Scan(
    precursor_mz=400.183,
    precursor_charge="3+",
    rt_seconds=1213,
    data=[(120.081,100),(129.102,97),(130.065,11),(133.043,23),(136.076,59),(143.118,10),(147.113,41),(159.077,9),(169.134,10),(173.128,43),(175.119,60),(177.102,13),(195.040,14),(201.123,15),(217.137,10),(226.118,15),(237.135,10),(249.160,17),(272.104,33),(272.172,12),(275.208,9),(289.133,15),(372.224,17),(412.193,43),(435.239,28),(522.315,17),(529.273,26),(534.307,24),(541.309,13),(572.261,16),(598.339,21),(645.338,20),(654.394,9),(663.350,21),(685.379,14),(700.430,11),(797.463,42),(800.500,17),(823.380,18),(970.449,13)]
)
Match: NGGFC(+57.02)EVC(+57.02)KK
How sure: confident, 99%
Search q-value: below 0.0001
Protein: Prosaposin (Psap, P10960)
Protein positions: 435-444
Order not fixed by the main ion series: N1-G3
Peak assignments:
120.081 Imm-F
129.102 y(1)-H2O+
133.043 Imm-C(cam)
147.113 y(1)+
275.208 y(2)+
412.193 y(6)++
435.239 y(3)+
534.307 y(4)+
645.338 y(5)-H2O+
663.350 y(5)+
823.380 y(6)+
970.449 y(7)+

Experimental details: Organism: Rattus norvegicus. Sample conditions: strain: Brown Norway; material: visual cortex; treatment: orchiectomy. Proteins were digested with trypsin. The instrument used was Orbitrap Exploris 480.